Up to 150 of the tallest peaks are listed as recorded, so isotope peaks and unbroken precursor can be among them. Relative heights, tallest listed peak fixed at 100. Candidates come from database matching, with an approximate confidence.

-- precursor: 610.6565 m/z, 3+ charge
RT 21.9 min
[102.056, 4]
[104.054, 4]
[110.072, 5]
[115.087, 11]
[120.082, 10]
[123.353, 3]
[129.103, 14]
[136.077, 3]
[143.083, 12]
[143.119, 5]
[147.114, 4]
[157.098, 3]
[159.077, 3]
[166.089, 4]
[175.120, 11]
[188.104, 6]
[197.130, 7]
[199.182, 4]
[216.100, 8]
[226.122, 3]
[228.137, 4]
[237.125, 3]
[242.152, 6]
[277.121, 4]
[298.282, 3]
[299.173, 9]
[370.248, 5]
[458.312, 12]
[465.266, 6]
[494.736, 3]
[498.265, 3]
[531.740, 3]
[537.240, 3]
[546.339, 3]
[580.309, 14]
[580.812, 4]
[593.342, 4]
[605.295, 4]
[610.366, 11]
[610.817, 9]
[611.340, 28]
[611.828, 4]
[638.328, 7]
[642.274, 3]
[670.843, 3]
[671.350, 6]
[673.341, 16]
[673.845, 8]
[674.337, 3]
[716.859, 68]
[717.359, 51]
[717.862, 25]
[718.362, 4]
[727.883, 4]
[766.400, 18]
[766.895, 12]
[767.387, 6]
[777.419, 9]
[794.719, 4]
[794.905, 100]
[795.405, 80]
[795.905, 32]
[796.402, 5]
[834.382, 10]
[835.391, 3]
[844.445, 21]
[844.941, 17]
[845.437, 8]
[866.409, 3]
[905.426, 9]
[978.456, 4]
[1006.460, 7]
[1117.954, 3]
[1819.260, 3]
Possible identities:
1. AAVGVSADTEERADALVR (almost certain)
Calculated mass: 1828.9279 Da; Precursor mass error: +10.8 ppm; Share of listed intensity explained: 71%; Bonds covered: 9 of 17; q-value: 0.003; From protein: Inosine-5'-monophosphate dehydrogenase (guaB, A0A1M6CIL3); Location: 223-240; Observed mass: 1828.948 Da; Specificity: one end was not made by the enzyme
Fragment ions:
  102.056 Imm-E
  115.087 a2
  129.103 internal-VG-CO
  143.083 b2
  157.098 internal-VG
  159.077 internal-SA
  175.120 y1
  228.137 internal-AVG
  242.152 b3
  299.173 b4
  370.248 y3-NH3
  458.312 y4
  465.266 y8 2+
  580.309 y10 2+
  580.812 y10 2+ 13C
  673.341 y12 2+
  673.845 y12 2+ 13C
  716.859 y13 2+
  717.359 y13 2+ 13C
  717.862 y13 2+ 13C2
  718.362 y13 2+ 13C3
  766.400 y14 2+
  766.895 y14 2+ 13C
  794.905 y15 2+
  795.405 y15 2+ 13C
  795.905 y15 2+ 13C2
  796.402 y15 2+ 13C3
  844.445 y16 2+
  844.941 y16 2+ 13C
  845.437 y16 2+ 13C2

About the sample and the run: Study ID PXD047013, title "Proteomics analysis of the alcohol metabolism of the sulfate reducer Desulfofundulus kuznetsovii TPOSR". Biological source: Desulfofundulus sp. TPOSR. Proteins were subjected to digestion with trypsin. MS2 spectra: HCD, acquired on Orbitrap Exploris 480.